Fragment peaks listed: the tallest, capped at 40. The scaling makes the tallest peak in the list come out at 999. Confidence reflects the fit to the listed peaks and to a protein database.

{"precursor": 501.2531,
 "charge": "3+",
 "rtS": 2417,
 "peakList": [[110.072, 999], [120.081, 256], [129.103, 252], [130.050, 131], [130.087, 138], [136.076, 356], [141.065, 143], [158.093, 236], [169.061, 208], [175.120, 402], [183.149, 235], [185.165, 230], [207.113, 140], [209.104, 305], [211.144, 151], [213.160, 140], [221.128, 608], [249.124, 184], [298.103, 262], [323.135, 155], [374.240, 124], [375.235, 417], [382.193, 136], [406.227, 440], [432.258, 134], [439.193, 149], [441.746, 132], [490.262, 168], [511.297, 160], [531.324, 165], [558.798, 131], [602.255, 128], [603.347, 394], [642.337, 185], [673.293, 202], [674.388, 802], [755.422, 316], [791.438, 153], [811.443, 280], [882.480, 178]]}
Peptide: QGEAAYAHALDSLR [almost certain, 99%]
Modified residues: none; Elemental formula: C64H100N20O22; Calculated monoisotopic mass: 1500.7321 Da; Precursor mass error: +3.6 ppm; Backbone bonds with an ion: 8 of 13; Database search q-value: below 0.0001; Protein match: 1-acyl-sn-glycerol-3-phosphate acyltransferase (OGH68_04245, A0ABY6I4E0); Protein's organism: Streptomyces peucetius
Ion assignments: 175.120 [y1]; 375.235 [y3]; 490.262 [y4]; 603.347 [y5]; 674.388 [y6]; 811.443 [y7]; 406.227 [y7++]; 882.480 [y8]; 441.746 [y8++]; 558.798 [y10++]; 169.061 [b2-NH3]; 298.103 [b3-NH3]; 439.193 [b5-H2O]; 602.255 [b6-H2O]; 673.293 [b7-H2O]; 158.093 [a2]; 209.104 [internal AH]; 110.072 [imm H]; 136.076 [imm Y]

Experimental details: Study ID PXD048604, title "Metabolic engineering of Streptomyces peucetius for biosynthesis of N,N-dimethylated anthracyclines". Species of origin: Streptomyces peucetius subsp. caesius. The industrial Streptomyces peucetius strain G001 was engineered with aclarubicin and rhodomycin pathway genes and a dnrS deletion to produce N,N-dimethylated anthracyclines. Label-free quantitative proteomics of the engineered strain MAG304, grown in E1 medium and harvested after 2, 3 or 4 days, was used to check whether the P450 DoxA is abundant enough. Digestion protease: trypsin. Which instrument and fragmentation? Q Exactive HF and HCD.